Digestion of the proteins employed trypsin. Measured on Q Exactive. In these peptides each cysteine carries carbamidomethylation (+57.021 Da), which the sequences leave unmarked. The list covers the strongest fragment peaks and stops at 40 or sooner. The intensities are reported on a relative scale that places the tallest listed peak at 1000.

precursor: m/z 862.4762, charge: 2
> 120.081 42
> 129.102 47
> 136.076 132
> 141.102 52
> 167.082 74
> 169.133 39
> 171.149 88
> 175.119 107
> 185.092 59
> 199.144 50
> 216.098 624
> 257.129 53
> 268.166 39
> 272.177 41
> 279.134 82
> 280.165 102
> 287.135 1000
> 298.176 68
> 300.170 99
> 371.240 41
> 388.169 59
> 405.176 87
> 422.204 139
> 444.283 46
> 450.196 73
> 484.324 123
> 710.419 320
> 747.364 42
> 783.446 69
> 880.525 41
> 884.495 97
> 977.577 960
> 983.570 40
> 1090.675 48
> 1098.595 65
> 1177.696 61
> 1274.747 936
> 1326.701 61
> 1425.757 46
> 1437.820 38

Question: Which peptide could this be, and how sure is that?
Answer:
#1 TNAYPSLPGIPEPVLR	confident, 99%

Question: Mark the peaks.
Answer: 175.119 = y1; 484.324 = y4; 710.419 = y6; 880.525 = y8; 977.577 = y9; 1177.696 = y11; 1274.747 = y12; 1437.820 = y13; 216.098 = b2; 287.135 = b3; 450.196 = b4; 747.364 = b7; 422.204 = a4; 167.082 = int(PS-H2O); 185.092 = int(PS); 268.166 = int(LPG); 280.165 = int(PSL-H2O); 298.176 = int(PSL); 136.076 = immonium Y

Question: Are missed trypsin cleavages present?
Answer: Count: 0.

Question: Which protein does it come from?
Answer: Serine hydroxymethyltransferase-like domain-containing protein (MXAN_4593, Q1D3L2), residues 364 to 379.

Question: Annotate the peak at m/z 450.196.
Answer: mz=450.196; ion=b4; description=the first 4 residues (TNAY), charge 1+